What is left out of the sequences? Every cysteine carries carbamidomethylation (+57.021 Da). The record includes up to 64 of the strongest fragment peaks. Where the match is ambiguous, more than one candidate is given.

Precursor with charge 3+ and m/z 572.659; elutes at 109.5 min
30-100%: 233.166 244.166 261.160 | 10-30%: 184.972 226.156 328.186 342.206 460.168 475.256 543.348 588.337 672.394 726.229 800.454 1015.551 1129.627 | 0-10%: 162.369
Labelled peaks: 226.16 = y2-H2O; 233.17 = a2; 244.17 = y2; 261.16 = b2; 328.19 = y6-NH3^2; 342.21 = internal DLI; 475.26 = b4; 543.35 = y5; 588.34 = b5; 672.39 = y6; 800.45 = y7; 1015.55 = y9
Putative peptide: FIVDLISQQESVIPK, probability 0.99
Modifications: none
Chemical formula: C79H130N18O24
Share of listed intensity explained: 87%
Source protein: Vitellogenin-6 (BV898_04117, A0A1W0X3L9)
Residues: 954-968
Organism: Hypsibius exemplaris
Order taken from the database: F1-I2, V3-D4, S7-Q8, S11-I13, P14-K15

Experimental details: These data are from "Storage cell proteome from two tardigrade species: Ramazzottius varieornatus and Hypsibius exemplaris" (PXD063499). Species listed for the study: Ramazzottius varieornatus and Hypsibius exemplaris. Sample conditions: material: storage cells; treatment: starved 48 h. Digest: trypsin. Acquisition details: instrument Orbitrap Exploris 480, fragmentation HCD.